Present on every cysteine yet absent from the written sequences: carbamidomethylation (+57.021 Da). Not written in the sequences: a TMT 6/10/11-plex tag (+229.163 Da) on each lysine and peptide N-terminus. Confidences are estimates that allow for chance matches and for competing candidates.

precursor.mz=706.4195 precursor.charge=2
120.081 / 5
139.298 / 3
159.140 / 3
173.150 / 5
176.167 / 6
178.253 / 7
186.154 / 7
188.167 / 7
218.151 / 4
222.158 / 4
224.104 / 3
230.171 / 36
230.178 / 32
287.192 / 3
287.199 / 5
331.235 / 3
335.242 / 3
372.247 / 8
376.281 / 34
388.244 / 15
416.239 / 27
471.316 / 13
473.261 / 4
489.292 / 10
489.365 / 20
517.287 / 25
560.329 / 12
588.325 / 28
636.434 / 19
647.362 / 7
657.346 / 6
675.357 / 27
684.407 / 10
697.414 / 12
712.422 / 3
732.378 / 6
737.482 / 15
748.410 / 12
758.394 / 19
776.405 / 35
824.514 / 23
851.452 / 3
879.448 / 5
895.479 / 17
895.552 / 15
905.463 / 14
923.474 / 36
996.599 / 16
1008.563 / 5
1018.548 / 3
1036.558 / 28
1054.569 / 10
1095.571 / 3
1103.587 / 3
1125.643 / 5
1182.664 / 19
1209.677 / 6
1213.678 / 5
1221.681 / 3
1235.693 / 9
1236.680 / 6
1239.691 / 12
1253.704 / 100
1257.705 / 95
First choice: GETASTFLK (99%)
Modifications: only the fixed ones
Elemental formula: C58[13C]8H108N12[15N]2O19
Calculated mass: 1410.8124 Da
Bond coverage: 8 of 8
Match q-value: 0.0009
Protein match: 3-chloro-4-hydroxyphenylacetate reductive dehalogenase (cprA, P81594)
Location: 408-416
Precursor neutral mass: 1410.824 Da
Order not shown by the fragments: none
Matched peaks: b7 (923.474), intact tag (230.171), b6 (776.405), y1 (376.281), b8 (1036.558), b4 (588.325), b5 (675.357), b2 (416.239), b3 (517.287), y5 (824.514), y2 (489.365), b6-H2O (758.394), y3 (636.434), a7 (895.479), y7 (996.599), y6 (895.552), a2 (388.244), y4 (737.482), b7-H2O (905.463), a6 (748.410), p-H2O^2+ (697.414), a4 (560.329), a3 (489.292), a5 (647.362), b5-H2O (657.346), y8 (1125.643), a8 (1008.563), Imm-F (120.081), b1 (287.192), b8-H2O (1018.548)

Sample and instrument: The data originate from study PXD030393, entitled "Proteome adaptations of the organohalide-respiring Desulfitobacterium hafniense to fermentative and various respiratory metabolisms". organism=Desulfitobacterium hafniense DCB-2. Recorded for this sample: strain: DCB-2; material: cells; extract: OFF-Gel peptide fraction; fraction: 03. Protein digestion was performed with trypsin. Run on Orbitrap Fusion Lumos, fragmented with HCD.